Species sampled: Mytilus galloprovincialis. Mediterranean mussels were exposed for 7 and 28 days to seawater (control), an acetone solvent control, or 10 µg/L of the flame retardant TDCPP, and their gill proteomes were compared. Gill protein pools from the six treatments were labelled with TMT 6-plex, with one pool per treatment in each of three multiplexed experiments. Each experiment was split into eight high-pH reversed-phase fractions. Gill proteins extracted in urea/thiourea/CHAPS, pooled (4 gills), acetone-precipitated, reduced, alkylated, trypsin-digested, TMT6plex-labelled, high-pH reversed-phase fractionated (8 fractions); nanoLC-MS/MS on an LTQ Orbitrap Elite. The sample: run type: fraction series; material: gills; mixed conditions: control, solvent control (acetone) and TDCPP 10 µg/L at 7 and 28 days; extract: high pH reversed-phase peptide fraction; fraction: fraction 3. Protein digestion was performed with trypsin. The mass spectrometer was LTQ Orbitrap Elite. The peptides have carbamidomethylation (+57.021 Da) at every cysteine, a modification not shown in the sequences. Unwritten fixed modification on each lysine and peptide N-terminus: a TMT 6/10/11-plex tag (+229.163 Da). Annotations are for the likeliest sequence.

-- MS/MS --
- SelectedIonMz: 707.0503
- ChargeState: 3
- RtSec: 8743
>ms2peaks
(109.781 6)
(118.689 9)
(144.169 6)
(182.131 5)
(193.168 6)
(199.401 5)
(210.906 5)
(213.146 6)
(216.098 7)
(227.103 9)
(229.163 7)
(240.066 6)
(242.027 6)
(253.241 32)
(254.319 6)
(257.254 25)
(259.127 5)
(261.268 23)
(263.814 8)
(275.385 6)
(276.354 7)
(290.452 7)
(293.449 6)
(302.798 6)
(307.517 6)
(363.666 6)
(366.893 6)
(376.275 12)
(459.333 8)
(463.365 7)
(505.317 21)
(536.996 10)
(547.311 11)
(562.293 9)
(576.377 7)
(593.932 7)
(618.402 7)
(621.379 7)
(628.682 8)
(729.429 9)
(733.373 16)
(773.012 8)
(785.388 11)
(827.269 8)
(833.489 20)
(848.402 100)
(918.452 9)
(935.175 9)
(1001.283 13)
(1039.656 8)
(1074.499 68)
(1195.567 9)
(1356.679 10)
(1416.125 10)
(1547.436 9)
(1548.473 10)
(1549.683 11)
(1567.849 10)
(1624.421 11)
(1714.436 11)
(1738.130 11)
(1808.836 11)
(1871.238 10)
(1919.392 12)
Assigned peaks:
376.275 → y1
505.317 → y2
547.311 → b3
618.402 → y3
729.429 → y4-NH3
733.373 → b5
833.489 → y5
848.402 → b6
1074.499 → b8
Putative IDs:
* SMVGEDPELVSQIEK (almost certain, 99%)
Modifications: only the fixed ones
Elemental formula: C86[13C]8H157N19[15N]2O31S
Calculated monoisotopic mass: 2118.1284 Da
Explained intensity: 35%
Bonds covered: 8 of 14
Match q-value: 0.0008
Observed mass: 2118.129 Da